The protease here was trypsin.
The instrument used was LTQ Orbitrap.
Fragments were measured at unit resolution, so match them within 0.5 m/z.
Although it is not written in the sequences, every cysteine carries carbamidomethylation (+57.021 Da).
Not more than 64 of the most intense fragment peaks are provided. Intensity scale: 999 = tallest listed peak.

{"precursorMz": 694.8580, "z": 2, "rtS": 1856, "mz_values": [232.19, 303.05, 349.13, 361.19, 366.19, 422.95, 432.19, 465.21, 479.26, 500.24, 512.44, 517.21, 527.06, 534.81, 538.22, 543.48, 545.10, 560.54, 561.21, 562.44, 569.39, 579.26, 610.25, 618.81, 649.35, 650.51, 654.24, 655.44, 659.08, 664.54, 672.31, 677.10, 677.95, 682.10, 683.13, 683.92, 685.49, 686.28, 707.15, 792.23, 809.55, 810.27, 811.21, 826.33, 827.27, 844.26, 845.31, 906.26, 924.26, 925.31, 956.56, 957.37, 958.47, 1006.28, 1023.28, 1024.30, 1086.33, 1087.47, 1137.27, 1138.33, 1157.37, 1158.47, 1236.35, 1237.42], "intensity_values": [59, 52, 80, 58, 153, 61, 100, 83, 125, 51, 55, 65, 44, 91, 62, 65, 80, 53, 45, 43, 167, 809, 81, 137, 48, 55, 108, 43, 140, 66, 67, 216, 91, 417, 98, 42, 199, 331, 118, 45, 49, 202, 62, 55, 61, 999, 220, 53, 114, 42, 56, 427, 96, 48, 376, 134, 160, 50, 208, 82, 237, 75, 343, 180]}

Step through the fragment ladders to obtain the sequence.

The precursor at m/z 694.8580 with charge 2+ has a neutral mass of 1387.701 Da.

y ions read from the C-terminal end; the starting point is water plus a proton (19.018):
y ion 366.19: +347.17 = a stretch of undetermined residues
y ion 465.21: +99.02 = V
y ion 579.26: +114.05 = N
y ion 707.15: +127.89 = K/Q
y ion 844.26: +137.11 = H
y ion 957.37: +113.11 = L/I
y ion 1086.33: +128.96 = E
y ion 1157.37: +71.04 = A
What is left from the last y ion to MH+: 231.34 = a gap, perhaps A + C(+57.02)

The b ions, taken from the N-terminus, build up from a proton (1.007):
b ion 303.05: +302.04 = a stretch of undetermined residues
b ion 432.19: +129.14 = E
b ion 545.10: +112.91 = L/I
b ion 682.10: +137.00 = H
b ion 810.27: +128.17 = K/Q
b ion 924.26: +113.99 = N
b ion 1023.28: +99.02 = V
b ion 1137.27: +113.99 = N
b ion 1236.35: +99.08 = V
Interval from the last b ion to the full peptide (MH+ less H2O): 134.35 = a stretch of undetermined residues

Sequence with mass gaps: [231.34 Da]AELH(K/Q)NVNV[134.35 Da]. I and L are not distinguished.

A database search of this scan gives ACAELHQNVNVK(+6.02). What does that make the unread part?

The gap of 231.34 is AC(+57.02), calculated 231.068.
The gap of 134.35 is K(+6.02), calculated 134.115.
Calculated mass 1387.697 Da; observed 1387.701 Da.

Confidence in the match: confident
Explained peaks: 303.05 b3 | 349.13 y3-17 | 366.19 y3 | 432.19 b4 | 465.21 y4 | 479.26 y8^2 | 517.21 a5 | 527.06 b5-18 | 534.81 y9-18^2 | 545.10 b5 | 561.21 y5-18 | 579.26 y5 | 618.81 b11^2 | 659.08 y11^2 | 682.10 b6 | 683.13 b6 iso1 | 685.49 p-18^2 | 707.15 y6 | 792.23 b7-18 | 810.27 b7 | 811.21 b7 iso1 | 826.33 y7-18 | 827.27 y7-17 | 844.26 y7 | 845.31 y7 iso1 | 906.26 b8-18 | 924.26 b8 | 925.31 b8 iso1 | 957.37 y8 | 958.47 y8 iso1 | 1006.28 b9-17 | 1023.28 b9 | 1024.30 b9 iso1 | 1086.33 y9 | 1087.47 y9 iso1 | 1137.27 b10 | 1138.33 b10 iso1 | 1157.37 y10 | 1158.47 y10 iso1 | 1236.35 b11 | 1237.42 b11 iso1